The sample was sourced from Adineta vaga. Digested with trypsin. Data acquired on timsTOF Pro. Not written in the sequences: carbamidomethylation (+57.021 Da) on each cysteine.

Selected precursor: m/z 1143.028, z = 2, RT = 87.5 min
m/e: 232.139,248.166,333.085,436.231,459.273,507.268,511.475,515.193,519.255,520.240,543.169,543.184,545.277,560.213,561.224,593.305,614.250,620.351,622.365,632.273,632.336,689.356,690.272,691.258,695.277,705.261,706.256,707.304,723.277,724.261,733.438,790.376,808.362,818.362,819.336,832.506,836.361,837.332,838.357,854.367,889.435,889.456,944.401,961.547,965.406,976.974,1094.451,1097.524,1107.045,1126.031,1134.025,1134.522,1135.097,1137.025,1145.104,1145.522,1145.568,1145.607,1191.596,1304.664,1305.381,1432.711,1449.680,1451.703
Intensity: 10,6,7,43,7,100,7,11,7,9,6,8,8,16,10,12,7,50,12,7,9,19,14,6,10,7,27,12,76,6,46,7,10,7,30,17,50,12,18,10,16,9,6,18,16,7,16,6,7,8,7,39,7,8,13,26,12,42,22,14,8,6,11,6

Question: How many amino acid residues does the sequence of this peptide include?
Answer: The peptide is 20 residues long.

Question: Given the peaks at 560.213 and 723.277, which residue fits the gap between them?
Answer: Between the peaks lies a gap of 163.064, matching tyrosine (Y), for which the residue mass is 163.063.

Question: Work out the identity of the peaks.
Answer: y2+ at 232.14, y4+ at 436.23, y5+ at 507.27, y6+ at 620.35, y7+ at 733.44, y8+ at 832.51, y9+ at 961.55, y11+ at 1191.60, y13+ at 1449.68, y17++ at 976.97, b3+ at 333.09, b5+ at 560.21, b6+ at 723.28, b7+ at 836.36, b8+ at 965.41, b9+ at 1094.45, b5-NH3+ at 543.18, b6-H2O+ at 705.26, b6-NH3+ at 706.26, b7-H2O+ at 818.36, b7-NH3+ at 819.34, a6+ at 695.28, a7+ at 808.36, p-H2O++ at 1134.03, p-NH3++ at 1134.52, NYIE internal at 520.24

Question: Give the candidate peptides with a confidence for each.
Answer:
  DGCLNYIEEN(deam)DEVLIAGFGR, probability 0.95

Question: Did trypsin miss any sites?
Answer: No, none.

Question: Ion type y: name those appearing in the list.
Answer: y2, y4, y5, y6, y7, y8, y9, y11, y13 and y17.